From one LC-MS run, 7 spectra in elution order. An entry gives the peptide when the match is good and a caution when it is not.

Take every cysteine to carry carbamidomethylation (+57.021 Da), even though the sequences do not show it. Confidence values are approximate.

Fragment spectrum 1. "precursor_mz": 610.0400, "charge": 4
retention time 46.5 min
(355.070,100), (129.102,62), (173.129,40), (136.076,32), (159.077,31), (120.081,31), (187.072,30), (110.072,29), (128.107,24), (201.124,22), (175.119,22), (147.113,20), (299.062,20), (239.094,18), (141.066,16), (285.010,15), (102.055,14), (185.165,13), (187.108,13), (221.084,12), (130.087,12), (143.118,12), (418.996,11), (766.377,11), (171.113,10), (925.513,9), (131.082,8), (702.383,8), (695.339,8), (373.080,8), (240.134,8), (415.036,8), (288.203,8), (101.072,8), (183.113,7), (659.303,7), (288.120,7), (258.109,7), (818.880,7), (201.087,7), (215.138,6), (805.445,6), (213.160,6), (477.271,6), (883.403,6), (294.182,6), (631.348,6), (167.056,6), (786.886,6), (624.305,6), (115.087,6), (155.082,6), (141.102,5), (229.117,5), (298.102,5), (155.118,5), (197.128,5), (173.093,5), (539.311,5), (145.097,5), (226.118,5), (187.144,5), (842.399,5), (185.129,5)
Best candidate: VTGEADVEFATHEDAVAAM(ox)SKDK
Assignment confidence: 0.90
Chemical formula: C102H161N27O40S
Measured neutral mass: 2436.131 Da
Identified fragments:
(355.070,100) <?>, (129.102,62) <y1-H2O>, (173.129,40) <a2>, (136.076,32) <?>, (159.077,31) <?>, (120.081,31) <Imm-F>, (187.072,30) <?>, (110.072,29) <Imm-H>, (128.107,24) <?>, (201.124,22) <b2>, (175.119,22) <?>, (147.113,20) <y1>, (299.062,20) <?>, (239.094,18) <?>, (141.066,16) <?>, (285.010,15) <?>, (102.055,14) <Imm-E>, (185.165,13) <?>, (187.108,13) <y3-NH3++>, (221.084,12) <?>, (130.087,12) <y1-NH3>, (143.118,12) <?>, (418.996,11) <?>, (766.377,11) <y7>, (171.113,10) <?>, (925.513,9) <?>, (131.082,8) <?>, (702.383,8) <y7-CH4SO>, (695.339,8) <y6>, (373.080,8) <?>, (240.134,8) <b3-H2O>, (415.036,8) <?>, (288.203,8) <?>, (101.072,8) <?>, (183.113,7) <b2-H2O>, (659.303,7) <y12++>, (288.120,7) <internal-TGE>, (258.109,7) <internal-GEA>, (818.880,7) <y15++>, (201.087,7) <?>, (215.138,6) <?>, (805.445,6) <?>, (213.160,6) <?>, (477.271,6) <y4>, (883.403,6) <y16++>, (294.182,6) <?>, (631.348,6) <?>, (167.056,6) <?>, (786.886,6) <y15-CH4SO++>, (624.305,6) <y5>, (115.087,6) <?>, (155.082,6) <?>, (141.102,5) <?>, (229.117,5) <?>, (298.102,5) <?>, (155.118,5) <?>, (197.128,5) <?>, (173.093,5) <?>, (539.311,5) <?>, (145.097,5) <?>, (226.118,5) <?>, (187.144,5) <?>, (842.399,5) <?>, (185.129,5) <?>

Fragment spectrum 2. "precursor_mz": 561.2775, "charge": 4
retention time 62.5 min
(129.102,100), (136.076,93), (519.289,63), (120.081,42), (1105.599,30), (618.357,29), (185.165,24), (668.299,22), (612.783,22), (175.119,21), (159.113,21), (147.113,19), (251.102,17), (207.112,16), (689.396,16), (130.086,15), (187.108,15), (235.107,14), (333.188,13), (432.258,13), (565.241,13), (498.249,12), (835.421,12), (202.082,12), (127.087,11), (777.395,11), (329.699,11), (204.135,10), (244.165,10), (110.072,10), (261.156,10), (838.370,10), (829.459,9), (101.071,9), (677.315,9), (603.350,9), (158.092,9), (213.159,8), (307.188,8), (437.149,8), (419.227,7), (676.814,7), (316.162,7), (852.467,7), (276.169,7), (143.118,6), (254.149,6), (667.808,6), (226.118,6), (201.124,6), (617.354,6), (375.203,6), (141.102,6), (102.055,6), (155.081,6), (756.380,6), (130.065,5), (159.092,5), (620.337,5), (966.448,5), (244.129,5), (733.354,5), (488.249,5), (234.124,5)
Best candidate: (carb)-VIKDFMIQGGDFTRGDGTGGK
Assignment confidence: 0.90
Chemical formula: C96H152N28O32S
Measured neutral mass: 2241.081 Da
Identified fragments:
(129.102,100) <y1-H2O>, (136.076,93) <?>, (519.289,63) <?>, (120.081,42) <Imm-F>, (1105.599,30) <?>, (618.357,29) <?>, (185.165,24) <?>, (668.299,22) <y14-NH3++>, (612.783,22) <y13++>, (175.119,21) <?>, (159.113,21) <?>, (147.113,19) <y1>, (251.102,17) <?>, (207.112,16) <?>, (689.396,16) <?>, (130.086,15) <y1-NH3>, (187.108,15) <y2-NH3>, (235.107,14) <?>, (333.188,13) <?>, (432.258,13) <?>, (565.241,13) <?>, (498.249,12) <y10++>, (835.421,12) <?>, (202.082,12) <?>, (127.087,11) <?>, (777.395,11) <b6>, (329.699,11) <?>, (204.135,10) <y2>, (244.165,10) <?>, (110.072,10) <?>, (261.156,10) <y3>, (838.370,10) <?>, (829.459,9) <?>, (101.071,9) <Imm-Q>, (677.315,9) <y14++ isotope>, (603.350,9) <?>, (158.092,9) <?>, (213.159,8) <?>, (307.188,8) <?>, (437.149,8) <?>, (419.227,7) <y5>, (676.814,7) <y14++>, (316.162,7) <?>, (852.467,7) <?>, (276.169,7) <?>, (143.118,6) <?>, (254.149,6) <?>, (667.808,6) <y14-H2O++>, (226.118,6) <?>, (201.124,6) <?>, (617.354,6) <?>, (375.203,6) <?>, (141.102,6) <?>, (102.055,6) <?>, (155.081,6) <?>, (756.380,6) <?>, (130.065,5) <?>, (159.092,5) <?>, (620.337,5) <?>, (966.448,5) <?>, (244.129,5) <y3-NH3>, (733.354,5) <y15++>, (488.249,5) <?>, (234.124,5) <?>

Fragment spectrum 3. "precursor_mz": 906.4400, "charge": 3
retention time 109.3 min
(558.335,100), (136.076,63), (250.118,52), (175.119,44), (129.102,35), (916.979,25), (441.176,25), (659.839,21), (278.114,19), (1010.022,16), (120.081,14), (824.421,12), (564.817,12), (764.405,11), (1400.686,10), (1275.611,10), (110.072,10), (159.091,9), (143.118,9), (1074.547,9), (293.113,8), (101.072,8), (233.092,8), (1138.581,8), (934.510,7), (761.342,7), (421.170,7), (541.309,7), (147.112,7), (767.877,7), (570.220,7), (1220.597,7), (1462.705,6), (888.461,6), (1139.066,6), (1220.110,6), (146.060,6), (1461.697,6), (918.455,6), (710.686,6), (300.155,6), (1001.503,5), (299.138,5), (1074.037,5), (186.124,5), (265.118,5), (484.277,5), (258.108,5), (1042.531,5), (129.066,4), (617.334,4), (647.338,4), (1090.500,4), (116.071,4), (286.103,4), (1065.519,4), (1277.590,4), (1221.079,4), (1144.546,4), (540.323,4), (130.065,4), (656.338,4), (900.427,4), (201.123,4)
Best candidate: NYYEQWGKLTDCVVMRDPASKR as its M+1 isotope
Assignment confidence: 0.90
Chemical formula: C118H182N34O36S2
Measured neutral mass: 2716.298 Da (M+1 peak)
Identified fragments:
(558.335,100) <y5>, (136.076,63) <Imm-Y>, (250.118,52) <a2>, (175.119,44) <y1>, (129.102,35) <?>, (916.979,25) <y16++>, (441.176,25) <b3>, (659.839,21) <y11++>, (278.114,19) <b2>, (1010.022,16) <y17++>, (120.081,14) <?>, (824.421,12) <y14++>, (564.817,12) <?>, (764.405,11) <?>, (1400.686,10) <?>, (1275.611,10) <?>, (110.072,10) <?>, (159.091,9) <Imm-W>, (143.118,9) <?>, (1074.547,9) <y18++ isotope>, (293.113,8) <internal-YE>, (101.072,8) <Imm-Q>, (233.092,8) <?>, (1138.581,8) <y19++>, (934.510,7) <?>, (761.342,7) <?>, (421.170,7) <internal-YEQ>, (541.309,7) <y5-NH3>, (147.112,7) <?>, (767.877,7) <y13++>, (570.220,7) <b4>, (1220.597,7) <?>, (1462.705,6) <?>, (888.461,6) <y15++>, (1139.066,6) <?>, (1220.110,6) <y20++>, (146.060,6) <?>, (1461.697,6) <?>, (918.455,6) <?>, (710.686,6) <?>, (300.155,6) <?>, (1001.503,5) <y17-NH3++>, (299.138,5) <?>, (1074.037,5) <y18++>, (186.124,5) <internal-GK>, (265.118,5) <internal-YE-CO>, (484.277,5) <?>, (258.108,5) <internal-EQ>, (1042.531,5) <y9-NH3>, (129.066,4) <?>, (617.334,4) <?>, (647.338,4) <?>, (1090.500,4) <?>, (116.071,4) <?>, (286.103,4) <?>, (1065.519,4) <y18-NH3++>, (1277.590,4) <?>, (1221.079,4) <?>, (1144.546,4) <?>, (540.323,4) <y5-H2O>, (130.065,4) <?>, (656.338,4) <y6-NH3>, (900.427,4) <precursor-NH3+++>, (201.123,4) <?>

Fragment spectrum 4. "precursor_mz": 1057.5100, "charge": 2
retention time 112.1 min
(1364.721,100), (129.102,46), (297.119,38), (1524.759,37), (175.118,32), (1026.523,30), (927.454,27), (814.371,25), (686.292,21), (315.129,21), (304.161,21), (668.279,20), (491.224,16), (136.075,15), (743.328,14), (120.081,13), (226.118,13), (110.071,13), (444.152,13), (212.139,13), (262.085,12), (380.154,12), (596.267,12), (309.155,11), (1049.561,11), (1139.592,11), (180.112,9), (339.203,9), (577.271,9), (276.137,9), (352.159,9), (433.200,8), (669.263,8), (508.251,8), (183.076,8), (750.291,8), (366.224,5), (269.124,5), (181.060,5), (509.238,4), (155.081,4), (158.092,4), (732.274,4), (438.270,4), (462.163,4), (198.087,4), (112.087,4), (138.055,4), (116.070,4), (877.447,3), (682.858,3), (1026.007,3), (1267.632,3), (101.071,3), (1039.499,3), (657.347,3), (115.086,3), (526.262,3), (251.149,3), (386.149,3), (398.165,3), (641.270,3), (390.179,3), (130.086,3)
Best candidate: EANM(ox)KCPQIVIAFYEER
Assignment confidence: 0.99
Chemical formula: C92H144N24O29S2
Measured neutral mass: 2113.005 Da
Identified fragments:
(1364.721,100) <y11>, (129.102,46) <?>, (297.119,38) <b3-H2O>, (1524.759,37) <y12>, (175.118,32) <y1>, (1026.523,30) <y8>, (927.454,27) <y7>, (814.371,25) <y6>, (686.292,21) <b6-CH4SO>, (315.129,21) <b3>, (304.161,21) <y2>, (668.279,20) <?>, (491.224,16) <?>, (136.075,15) <Imm-Y>, (743.328,14) <y5>, (120.081,13) <Imm-F>, (226.118,13) <internal-PQ>, (110.071,13) <?>, (444.152,13) <b4-H2O>, (212.139,13) <?>, (262.085,12) <internal-NM(ox)>, (380.154,12) <?>, (596.267,12) <y4>, (309.155,11) <?>, (1049.561,11) <?>, (1139.592,11) <?>, (180.112,9) <?>, (339.203,9) <internal-PQI>, (577.271,9) <?>, (276.137,9) <internal-M(ox)K>, (352.159,9) <?>, (433.200,8) <y3>, (669.263,8) <?>, (508.251,8) <?>, (183.076,8) <b2-H2O>, (750.291,8) <b6>, (366.224,5) <?>, (269.124,5) <?>, (181.060,5) <?>, (509.238,4) <?>, (155.081,4) <?>, (158.092,4) <y1-NH3>, (732.274,4) <b6-H2O>, (438.270,4) <internal-PQIV>, (462.163,4) <b4>, (198.087,4) <?>, (112.087,4) <Imm-R-NH3>, (138.055,4) <?>, (116.070,4) <?>, (877.447,3) <?>, (682.858,3) <y11++>, (1026.007,3) <?>, (1267.632,3) <?>, (101.071,3) <Imm-Q>, (1039.499,3) <?>, (657.347,3) <?>, (115.086,3) <?>, (526.262,3) <b5-CH4SO>, (251.149,3) <?>, (386.149,3) <internal-CPQ>, (398.165,3) <b4-CH4SO>, (641.270,3) <?>, (390.179,3) <internal-NM(ox)K>, (130.086,3) <?>

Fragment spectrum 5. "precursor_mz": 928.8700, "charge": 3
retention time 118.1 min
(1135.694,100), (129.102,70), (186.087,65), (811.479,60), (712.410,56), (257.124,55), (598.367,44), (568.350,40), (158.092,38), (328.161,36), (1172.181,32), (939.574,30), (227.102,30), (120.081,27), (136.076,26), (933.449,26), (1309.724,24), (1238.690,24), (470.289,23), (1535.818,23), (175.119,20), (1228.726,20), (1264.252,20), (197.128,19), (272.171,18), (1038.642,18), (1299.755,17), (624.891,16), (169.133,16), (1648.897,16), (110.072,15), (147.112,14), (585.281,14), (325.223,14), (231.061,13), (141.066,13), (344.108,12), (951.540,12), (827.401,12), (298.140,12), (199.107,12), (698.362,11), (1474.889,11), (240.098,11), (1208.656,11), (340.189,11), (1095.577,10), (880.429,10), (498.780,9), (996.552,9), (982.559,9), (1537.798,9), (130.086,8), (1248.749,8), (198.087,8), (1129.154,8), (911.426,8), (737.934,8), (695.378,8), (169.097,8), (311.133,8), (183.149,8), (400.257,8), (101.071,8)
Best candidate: NAAALSQALRLEAPELPVKVNPTKPR as its M+1 isotope
Assignment confidence: 0.90
Chemical formula: C123H211N37O36
Measured neutral mass: 2783.588 Da (M+1 peak)
Identified fragments:
(1135.694,100) <y10>, (129.102,70) <?>, (186.087,65) <b2>, (811.479,60) <y7>, (712.410,56) <y6>, (257.124,55) <b3>, (598.367,44) <y5>, (568.350,40) <y10++>, (158.092,38) <a2>, (328.161,36) <b4>, (1172.181,32) <y21++>, (939.574,30) <y8>, (227.102,30) <internal-PE>, (120.081,27) <?>, (136.076,26) <?>, (933.449,26) <?>, (1309.724,24) <b13>, (1238.690,24) <b12>, (470.289,23) <y8++>, (1535.818,23) <b15>, (175.119,20) <y1>, (1228.726,20) <y22++>, (1264.252,20) <y23++>, (197.128,19) <internal-PV>, (272.171,18) <y2>, (1038.642,18) <y9>, (1299.755,17) <y24++>, (624.891,16) <y11++>, (169.133,16) <internal-PV-CO>, (1648.897,16) <b16>, (110.072,15) <?>, (147.112,14) <?>, (585.281,14) <?>, (325.223,14) <internal-PVK>, (231.061,13) <?>, (141.066,13) <?>, (344.108,12) <?>, (951.540,12) <?>, (827.401,12) <?>, (298.140,12) <internal-EAP>, (199.107,12) <internal-PT>, (698.362,11) <?>, (1474.889,11) <y13>, (240.098,11) <b3-NH3>, (1208.656,11) <?>, (340.189,11) <internal-PEL>, (1095.577,10) <?>, (880.429,10) <?>, (498.780,9) <b10++>, (996.552,9) <b10>, (982.559,9) <?>, (1537.798,9) <?>, (130.086,8) <?>, (1248.749,8) <?>, (198.087,8) <?>, (1129.154,8) <?>, (911.426,8) <?>, (737.934,8) <y13++>, (695.378,8) <y6-NH3>, (169.097,8) <internal-AP>, (311.133,8) <b4-NH3>, (183.149,8) <?>, (400.257,8) <?>, (101.071,8) <Imm-Q>

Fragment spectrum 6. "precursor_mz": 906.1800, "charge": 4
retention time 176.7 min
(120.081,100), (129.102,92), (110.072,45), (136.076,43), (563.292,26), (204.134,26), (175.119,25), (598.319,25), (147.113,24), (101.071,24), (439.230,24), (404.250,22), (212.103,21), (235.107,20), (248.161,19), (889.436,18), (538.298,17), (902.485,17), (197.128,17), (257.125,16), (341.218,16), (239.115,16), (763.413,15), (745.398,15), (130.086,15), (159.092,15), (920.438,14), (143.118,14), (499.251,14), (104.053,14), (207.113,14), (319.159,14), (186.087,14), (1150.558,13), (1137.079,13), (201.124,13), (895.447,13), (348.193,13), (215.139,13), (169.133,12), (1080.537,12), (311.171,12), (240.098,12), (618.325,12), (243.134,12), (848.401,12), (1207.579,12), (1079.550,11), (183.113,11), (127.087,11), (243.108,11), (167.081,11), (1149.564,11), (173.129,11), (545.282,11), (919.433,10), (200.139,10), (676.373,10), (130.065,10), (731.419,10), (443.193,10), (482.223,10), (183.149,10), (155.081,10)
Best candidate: HTGPGILSMANAGPNTN(deam)GSQFFICTAKTEWLDGK
Assignment confidence: 0.60
Next best: HTGPGILSMANAGPN(deam)TNGSQFFICTAKTEWLDGK, probability 0.10; HTGPGILSMANAGPNTNGSQ(deam)FFICTAKTEWLDGK, probability 0.10; something unlisted, probability 0.20
The fragments leave the site open.
Measured neutral mass: 3620.691 Da
Identified fragments (best match):
(120.081,100) <Imm-F>, (129.102,92) <y1-H2O>, (110.072,45) <Imm-H>, (136.076,43) <?>, (563.292,26) <b6>, (204.134,26) <y2>, (175.119,25) <?>, (598.319,25) <?>, (147.113,24) <y1>, (101.071,24) <Imm-Q>, (439.230,24) <?>, (404.250,22) <?>, (212.103,21) <internal-GPG>, (235.107,20) <?>, (248.161,19) <?>, (889.436,18) <?>, (538.298,17) <?>, (902.485,17) <?>, (197.128,17) <?>, (257.125,16) <internal-ANA>, (341.218,16) <?>, (239.115,16) <b2>, (763.413,15) <b8>, (745.398,15) <b8-H2O>, (130.086,15) <y1-NH3>, (159.092,15) <Imm-W>, (920.438,14) <?>, (143.118,14) <?>, (499.251,14) <?>, (104.053,14) <Imm-M>, (207.113,14) <?>, (319.159,14) <y3>, (186.087,14) <?>, (1150.558,13) <b12>, (1137.079,13) <?>, (201.124,13) <?>, (895.447,13) <?>, (348.193,13) <?>, (215.139,13) <?>, (169.133,12) <?>, (1080.537,12) <?>, (311.171,12) <?>, (240.098,12) <?>, (618.325,12) <y5>, (243.134,12) <?>, (848.401,12) <y7>, (1207.579,12) <b13>, (1079.550,11) <b11>, (183.113,11) <?>, (127.087,11) <?>, (243.108,11) <internal-NAG>, (167.081,11) <?>, (1149.564,11) <?>, (173.129,11) <?>, (545.282,11) <b6-H2O>, (919.433,10) <?>, (200.139,10) <?>, (676.373,10) <b7>, (130.065,10) <?>, (731.419,10) <?>, (443.193,10) <?>, (482.223,10) <?>, (183.149,10) <?>, (155.081,10) <?>

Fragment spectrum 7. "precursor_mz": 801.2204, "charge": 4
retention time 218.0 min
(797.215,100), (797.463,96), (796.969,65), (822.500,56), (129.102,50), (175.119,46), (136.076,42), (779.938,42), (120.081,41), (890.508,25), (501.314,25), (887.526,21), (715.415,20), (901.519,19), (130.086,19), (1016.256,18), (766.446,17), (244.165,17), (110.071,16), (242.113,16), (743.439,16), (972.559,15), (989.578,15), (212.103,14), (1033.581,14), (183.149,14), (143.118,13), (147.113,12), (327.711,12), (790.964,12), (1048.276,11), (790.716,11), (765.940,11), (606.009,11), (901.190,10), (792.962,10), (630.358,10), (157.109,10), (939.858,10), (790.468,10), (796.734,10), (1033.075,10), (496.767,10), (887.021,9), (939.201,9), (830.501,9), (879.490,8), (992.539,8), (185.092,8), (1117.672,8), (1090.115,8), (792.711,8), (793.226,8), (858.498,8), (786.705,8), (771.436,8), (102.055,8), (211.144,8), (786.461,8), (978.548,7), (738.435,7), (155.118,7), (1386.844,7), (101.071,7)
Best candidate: RGGVKRISGLIYEETRGVLKVFLENVIR
Assignment confidence: 0.90
Chemical formula: C144H245N43O39
Measured neutral mass: 3200.852 Da
Identified fragments:
(797.215,100) <precursor-NH3++++ isotope>, (797.463,96) <precursor-NH3++++ 2nd isotope>, (796.969,65) <precursor-NH3++++>, (822.500,56) <y14++>, (129.102,50) <?>, (175.119,46) <y1>, (136.076,42) <Imm-Y>, (779.938,42) <b14++>, (120.081,41) <Imm-F>, (890.508,25) <y7>, (501.314,25) <y4>, (887.526,21) <?>, (715.415,20) <b13++>, (901.519,19) <b24+++ isotope>, (130.086,19) <?>, (1016.256,18) <?>, (766.446,17) <?>, (244.165,17) <?>, (110.071,16) <?>, (242.113,16) <?>, (743.439,16) <y6>, (972.559,15) <y8-NH3>, (989.578,15) <y8>, (212.103,14) <?>, (1033.581,14) <y17++ isotope>, (183.149,14) <?>, (143.118,13) <?>, (147.113,12) <?>, (327.711,12) <b6++>, (790.964,12) <?>, (1048.276,11) <?>, (790.716,11) <?>, (765.940,11) <?>, (606.009,11) <b16+++>, (901.190,10) <b24+++>, (792.962,10) <?>, (630.358,10) <y5>, (157.109,10) <y1-H2O>, (939.858,10) <?>, (790.468,10) <?>, (796.734,10) <?>, (1033.075,10) <y17++>, (496.767,10) <?>, (887.021,9) <y15++>, (939.201,9) <b25+++>, (830.501,9) <?>, (879.490,8) <?>, (992.539,8) <?>, (185.092,8) <?>, (1117.672,8) <y9>, (1090.115,8) <?>, (792.711,8) <?>, (793.226,8) <?>, (858.498,8) <?>, (786.705,8) <?>, (771.436,8) <?>, (102.055,8) <Imm-E>, (211.144,8) <?>, (786.461,8) <?>, (978.548,7) <?>, (738.435,7) <b20+++>, (155.118,7) <?>, (1386.844,7) <y12>, (101.071,7) <?>

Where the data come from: Sampled organism(s): Homo sapiens. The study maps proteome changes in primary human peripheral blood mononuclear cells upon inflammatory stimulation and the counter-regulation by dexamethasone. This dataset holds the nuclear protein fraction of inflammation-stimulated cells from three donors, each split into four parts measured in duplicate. Sample conditions: material: peripheral blood mononuclear cells; treatment: inflammatory stimulation; extract: nuclear proteins; method: Q Exactive LC-MS/MS. The protease here was trypsin. The peptide ions were fragmented by HCD.